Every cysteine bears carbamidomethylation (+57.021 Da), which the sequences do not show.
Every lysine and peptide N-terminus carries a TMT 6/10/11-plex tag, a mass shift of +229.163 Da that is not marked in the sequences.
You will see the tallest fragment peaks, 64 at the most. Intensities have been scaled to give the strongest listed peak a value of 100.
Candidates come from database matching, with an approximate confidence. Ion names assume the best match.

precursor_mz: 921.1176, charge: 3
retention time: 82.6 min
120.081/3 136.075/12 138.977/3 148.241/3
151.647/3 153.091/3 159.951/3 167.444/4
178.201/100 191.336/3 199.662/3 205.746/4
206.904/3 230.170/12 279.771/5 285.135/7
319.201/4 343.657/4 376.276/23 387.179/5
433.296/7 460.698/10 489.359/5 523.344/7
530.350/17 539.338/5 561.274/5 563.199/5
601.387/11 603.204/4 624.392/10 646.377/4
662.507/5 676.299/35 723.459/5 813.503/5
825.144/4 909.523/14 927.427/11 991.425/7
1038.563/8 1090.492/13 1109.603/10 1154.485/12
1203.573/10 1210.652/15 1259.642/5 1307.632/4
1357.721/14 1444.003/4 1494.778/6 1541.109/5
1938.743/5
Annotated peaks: 376.276 y1 +K, 523.344 y2 +F, 624.392 y3 +T, 723.459 y4 +V, 909.523 y6 +GE, 1038.563 y7 +E, 1109.603 y8 +A, 1210.652 y9 +T, 1357.721 y10 +F, 1494.778 y11 +H, 561.274 b3 +ESD, 676.299 b4 +D, 991.425 b7 +PM(ox)A, 1154.485 b8 +Y, 927.427 b7-CH4SO, 1090.492 b8-CH4SO, 1203.573 b9-CH4SO, 120.081 Imm-F, 136.075 Imm-Y, 230.170 whole tag
Top candidate: ESDDPM(ox)AYIHFTAEGEVTFK
Reliability: 0.99
Runners-up: none in contention
Formula: C118[13C]8H187N25[15N]2O40S
Monoisotopic mass: 2760.3358 Da
Intensity explained: 47%
Backbone bonds with an ion: 14 of 19
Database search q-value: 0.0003
Protein's organism: Mus musculus
Observed mass: 2760.331 Da
Stretches of unproven order: E1-D3, P5-A7, G15-E16

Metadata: The sample comes from Mus musculus. The protease used was trypsin. The mass spectrometer used was Orbitrap Fusion Lumos, with HCD as the fragmentation method.